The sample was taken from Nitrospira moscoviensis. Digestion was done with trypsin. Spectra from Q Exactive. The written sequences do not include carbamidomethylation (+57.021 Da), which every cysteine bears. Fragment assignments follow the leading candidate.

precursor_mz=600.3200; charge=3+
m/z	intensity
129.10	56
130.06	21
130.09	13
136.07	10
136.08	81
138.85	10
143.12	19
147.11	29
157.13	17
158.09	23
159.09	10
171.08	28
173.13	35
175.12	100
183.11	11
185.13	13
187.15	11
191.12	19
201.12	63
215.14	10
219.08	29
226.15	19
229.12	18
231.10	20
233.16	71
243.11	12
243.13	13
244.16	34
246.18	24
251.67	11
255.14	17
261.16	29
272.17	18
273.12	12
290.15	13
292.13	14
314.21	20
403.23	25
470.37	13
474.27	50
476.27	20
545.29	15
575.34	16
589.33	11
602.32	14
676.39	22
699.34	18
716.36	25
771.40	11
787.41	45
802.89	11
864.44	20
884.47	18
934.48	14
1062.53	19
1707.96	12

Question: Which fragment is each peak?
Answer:
175.12 y1 +R
290.15 y2 +D
403.23 y3 +L
474.27 y4 +A
602.32 y5 +Q
716.36 y6 +N
787.41 y7 +A
934.48 y8 +F
1062.53 y10 +GA
261.16 b2 +FL
158.09 y1-NH3
273.12 y2-NH3
699.34 y6-NH3
233.16 a2
157.13 int(AL-CO)
173.13 int(LS-CO)
183.11 int(LS-H2O)
185.13 int(AL)
201.12 int(LS)
243.11 int(NQ)
292.13 int(YGA)
314.21 int(LSL)
136.08 immonium Y

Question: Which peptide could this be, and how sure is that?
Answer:
1. FLSLLYGAFANQALDR (99%)
Looks chimeric with: LDEVKDALLEIGIQGMTVTEVK, charge 4, m/z 601.08; its peaks: y1 147.11, b2 229.12, y2 246.18, y4 476.27, y5 575.34, y8 864.44, b8 884.47